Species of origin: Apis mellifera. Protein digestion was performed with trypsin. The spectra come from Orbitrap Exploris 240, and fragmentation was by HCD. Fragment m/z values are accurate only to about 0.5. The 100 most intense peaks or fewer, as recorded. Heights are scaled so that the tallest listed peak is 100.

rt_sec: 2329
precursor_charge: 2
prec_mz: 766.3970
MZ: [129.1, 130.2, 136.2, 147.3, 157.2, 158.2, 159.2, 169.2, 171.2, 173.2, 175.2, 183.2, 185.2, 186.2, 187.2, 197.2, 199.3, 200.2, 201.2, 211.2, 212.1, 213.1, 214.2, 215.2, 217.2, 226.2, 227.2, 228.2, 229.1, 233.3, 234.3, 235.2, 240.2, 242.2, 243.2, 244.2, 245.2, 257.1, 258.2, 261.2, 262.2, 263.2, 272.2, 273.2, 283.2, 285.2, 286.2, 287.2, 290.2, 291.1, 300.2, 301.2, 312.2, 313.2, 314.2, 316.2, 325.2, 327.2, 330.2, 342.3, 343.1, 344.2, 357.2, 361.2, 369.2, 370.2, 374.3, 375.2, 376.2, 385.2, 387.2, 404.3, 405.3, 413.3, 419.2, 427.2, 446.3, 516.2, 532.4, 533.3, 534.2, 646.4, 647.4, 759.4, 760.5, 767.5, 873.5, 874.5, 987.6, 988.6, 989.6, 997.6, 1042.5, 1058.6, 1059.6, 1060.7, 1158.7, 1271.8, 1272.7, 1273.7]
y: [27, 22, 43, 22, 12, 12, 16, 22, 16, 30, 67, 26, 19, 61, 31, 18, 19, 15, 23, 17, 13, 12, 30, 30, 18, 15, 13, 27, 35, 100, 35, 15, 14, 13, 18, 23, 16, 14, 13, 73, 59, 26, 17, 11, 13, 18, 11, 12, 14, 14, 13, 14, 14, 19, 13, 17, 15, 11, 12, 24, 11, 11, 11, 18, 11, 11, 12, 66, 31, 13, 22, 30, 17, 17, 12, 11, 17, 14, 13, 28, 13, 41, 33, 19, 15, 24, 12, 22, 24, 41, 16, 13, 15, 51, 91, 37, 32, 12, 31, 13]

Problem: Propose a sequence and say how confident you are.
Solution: LFNVANNILENDR (prob. 0.99)

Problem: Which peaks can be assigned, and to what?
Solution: a2 at 233.3 | b2 at 261.2 | y1 at 175.2 | b3 at 375.2 | y9 at 1058.6 | y5 at 646.4 | y3 at 404.3 | y4 at 533.3 | y8 at 987.6 | y3-NH3 at 387.2 | y6 at 759.4 | b2-H2O at 243.2 | y2-H2O at 272.2 | a4 at 446.3 | y2 at 290.2 | y4 isotope at 534.2 | y11 at 1271.8 | y7 at 873.5 | y1-H2O at 157.2

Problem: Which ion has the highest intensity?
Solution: mz=233.3; ion=a2; description=the first 2 residues (LF), charge 1+, minus CO

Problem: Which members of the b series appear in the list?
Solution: b2 and b3.